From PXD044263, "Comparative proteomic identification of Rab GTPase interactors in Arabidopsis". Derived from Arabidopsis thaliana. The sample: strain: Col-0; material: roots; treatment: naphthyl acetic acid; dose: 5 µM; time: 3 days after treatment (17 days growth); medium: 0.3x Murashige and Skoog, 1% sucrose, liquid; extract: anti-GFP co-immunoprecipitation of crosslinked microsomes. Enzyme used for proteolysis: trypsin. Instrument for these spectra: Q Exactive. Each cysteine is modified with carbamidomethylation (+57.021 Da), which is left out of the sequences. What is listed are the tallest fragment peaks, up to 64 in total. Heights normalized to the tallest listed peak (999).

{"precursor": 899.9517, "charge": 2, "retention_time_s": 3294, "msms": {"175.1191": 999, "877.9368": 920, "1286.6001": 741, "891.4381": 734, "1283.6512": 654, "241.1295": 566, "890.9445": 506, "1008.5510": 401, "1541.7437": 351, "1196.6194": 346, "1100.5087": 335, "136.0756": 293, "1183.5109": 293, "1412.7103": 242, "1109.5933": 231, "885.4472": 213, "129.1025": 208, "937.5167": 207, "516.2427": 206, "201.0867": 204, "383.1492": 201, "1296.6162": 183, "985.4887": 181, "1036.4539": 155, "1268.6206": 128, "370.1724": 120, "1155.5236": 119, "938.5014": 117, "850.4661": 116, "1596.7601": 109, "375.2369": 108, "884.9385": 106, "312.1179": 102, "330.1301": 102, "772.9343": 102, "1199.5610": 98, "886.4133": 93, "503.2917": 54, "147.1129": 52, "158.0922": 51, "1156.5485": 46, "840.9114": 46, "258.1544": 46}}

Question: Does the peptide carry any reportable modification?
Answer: No modification to report.

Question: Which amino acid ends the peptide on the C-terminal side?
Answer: Arginine, written R.

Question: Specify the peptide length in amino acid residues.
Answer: Residues: 16.

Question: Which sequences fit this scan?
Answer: TREESSTASSFLQSIR
Confidence in the match: 99%

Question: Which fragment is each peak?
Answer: 158.0922 is y1-NH3; 175.1191 is y1; 241.1295 is b2-NH3; 258.1544 is b2; 370.1724 is b3-NH3; 375.2369 is y3; 503.2917 is y4; 516.2427 is b4; 840.9114 is y15-NH3^2; 850.4661 is y7; 890.9445 is p-H2O^2; 891.4381 is p-NH3^2; 937.5167 is y8; 1008.5510 is y9; 1036.4539 is b10; 1109.5933 is y10; 1155.5236 is a11; 1183.5109 is b11; 1196.6194 is y11; 1283.6512 is y12; 1296.6162 is b12; 1412.7103 is y13; 1541.7437 is y14

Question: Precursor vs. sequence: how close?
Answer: The m/z calculates to 899.9501, so the error is +1.7 ppm.

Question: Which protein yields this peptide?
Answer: (thale cress) hypothetical protein (AT9943_LOCUS15273, A0A7G2EYQ5), residues 742 to 757; the same sequence is also encoded elsewhere (other genes: 2).